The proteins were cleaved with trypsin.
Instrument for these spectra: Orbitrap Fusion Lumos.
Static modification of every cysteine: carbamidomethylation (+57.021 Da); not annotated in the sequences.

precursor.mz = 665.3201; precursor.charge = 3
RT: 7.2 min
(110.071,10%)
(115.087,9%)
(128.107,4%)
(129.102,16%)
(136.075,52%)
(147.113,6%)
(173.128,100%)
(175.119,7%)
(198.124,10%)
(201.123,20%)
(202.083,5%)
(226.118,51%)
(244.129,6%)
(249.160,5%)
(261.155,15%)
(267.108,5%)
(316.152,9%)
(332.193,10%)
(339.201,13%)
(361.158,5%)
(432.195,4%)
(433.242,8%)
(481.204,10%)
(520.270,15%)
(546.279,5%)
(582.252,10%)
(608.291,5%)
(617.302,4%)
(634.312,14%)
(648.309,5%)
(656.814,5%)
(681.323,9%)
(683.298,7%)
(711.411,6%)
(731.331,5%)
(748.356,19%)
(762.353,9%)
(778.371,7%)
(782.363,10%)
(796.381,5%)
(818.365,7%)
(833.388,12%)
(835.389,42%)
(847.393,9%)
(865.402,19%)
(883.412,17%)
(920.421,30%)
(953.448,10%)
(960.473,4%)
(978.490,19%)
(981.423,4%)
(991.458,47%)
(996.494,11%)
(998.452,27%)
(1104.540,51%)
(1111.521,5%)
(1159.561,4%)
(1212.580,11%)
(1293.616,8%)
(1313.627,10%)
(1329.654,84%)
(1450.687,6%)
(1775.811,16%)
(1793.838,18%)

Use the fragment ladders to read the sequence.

The precursor at m/z 665.3201, charge 3+, has a neutral mass of 1992.938 Da.

Starting from water plus a proton (19.018), the y series reads from the C-terminus:
y1 147.113: +128.095 = K
y2 261.155: +114.042 = N
y3 332.193: +71.038 = A
y4 433.242: +101.049 = T
y5 520.270: +87.028 = S
y6 634.312: +114.042 = N
y7 748.356: +114.044 = N
y8 835.389: +87.033 = S
y9 998.452: +163.063 = Y
y11 1212.580: +214.128 = perhaps L/I + T (order unknown)
y12 1313.627: +101.047 = T
y13 1450.687: +137.060 = H
y(n) 1793.838: +343.151 = a stretch of undetermined residues
MH+ minus the last y ion: 200.11 = perhaps L/I + S, or T + V (order unknown)

b series, N-terminal end first, starting from the mass of a proton (1.007):
b2 201.123: +200.116 = perhaps L/I + S, or T + V (order unknown)
b3 316.152: +115.029 = D
b(n) 681.323: +365.171 = a stretch of undetermined residues
b(n) 782.363: +101.040 = T
b(n) 883.412: +101.049 = T
b(n) 996.494: +113.082 = L/I
b(n) 1159.561: +163.067 = Y

Joining the ladders at b 316.152 and y 1450.687: 228.11 = perhaps D + L/I, or E + V (order unknown)

What the steps support is (200.116 Da)D(228.11 Da)HTTLYSNNSTANK; they leave the rest open. L is written for L/I.

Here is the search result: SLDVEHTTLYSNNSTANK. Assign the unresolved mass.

200.116 Da is SL, whose residues add up to 200.116.
228.11 Da is VE, whose residues add up to 228.111.
Total: 1992.939 Da calculated, 1992.938 Da from the precursor.

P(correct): 0.99
Interpreted peaks:
imm(H) 110.071
y(1)-H2O 129.102
imm(Y) 136.075
y(1) 147.113
a(2) 173.128
b(2) 201.123
internal-SN 202.083
y(2)-NH3 244.129
y(2) 261.155
internal-EH 267.108
b(3) 316.152
y(3) 332.193
y(4) 433.242
internal-DVEH 481.204
y(5) 520.270
y(6) 634.312
y(12)-H2O^2 648.309
b(6) 681.323
y(7)-NH3 731.331
y(7) 748.356
b(7) 782.363
y(8)-NH3 818.365
y(8) 835.389
b(8)-H2O 865.402
b(8) 883.412
b(9)-H2O 978.490
y(9)-NH3 981.423
b(9) 996.494
y(9) 998.452
b(10) 1159.561
y(11) 1212.580
y(12) 1313.627
y(13) 1450.687
y(16)-H2O 1775.811
y(16) 1793.838